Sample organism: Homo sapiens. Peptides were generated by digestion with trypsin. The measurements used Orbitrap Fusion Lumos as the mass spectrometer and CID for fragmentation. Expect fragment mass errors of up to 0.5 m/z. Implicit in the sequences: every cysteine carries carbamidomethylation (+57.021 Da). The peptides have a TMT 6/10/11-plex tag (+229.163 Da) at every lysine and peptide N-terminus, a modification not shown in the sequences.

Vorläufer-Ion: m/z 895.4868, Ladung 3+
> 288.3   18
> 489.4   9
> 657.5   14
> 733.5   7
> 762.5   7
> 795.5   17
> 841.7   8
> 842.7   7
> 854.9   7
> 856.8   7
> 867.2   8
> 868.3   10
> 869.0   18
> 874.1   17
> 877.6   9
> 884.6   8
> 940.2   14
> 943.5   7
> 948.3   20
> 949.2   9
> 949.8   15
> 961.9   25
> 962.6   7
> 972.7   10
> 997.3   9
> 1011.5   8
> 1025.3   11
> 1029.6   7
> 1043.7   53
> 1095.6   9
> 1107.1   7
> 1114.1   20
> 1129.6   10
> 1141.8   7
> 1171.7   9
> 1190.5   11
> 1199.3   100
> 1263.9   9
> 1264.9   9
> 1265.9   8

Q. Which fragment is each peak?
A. [(288.3, "y2"), (762.5, "y6"), (948.3, "y7"), (1095.6, "y8"), (1114.1, "y15²⁺"), (1171.7, "y16²⁺"), (657.5, "b7²⁺"), (795.5, "b9²⁺"), (869.0, "b10²⁺"), (961.9, "b11²⁺"), (1043.7, "b12²⁺"), (1141.8, "b14²⁺"), (1199.3, "b15²⁺"), (949.2, "y7 M+1")]

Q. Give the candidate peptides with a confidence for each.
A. LDQLKQEFEFWYPVDLR (99%)

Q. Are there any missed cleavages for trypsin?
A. 1; cleavage was missed after K5.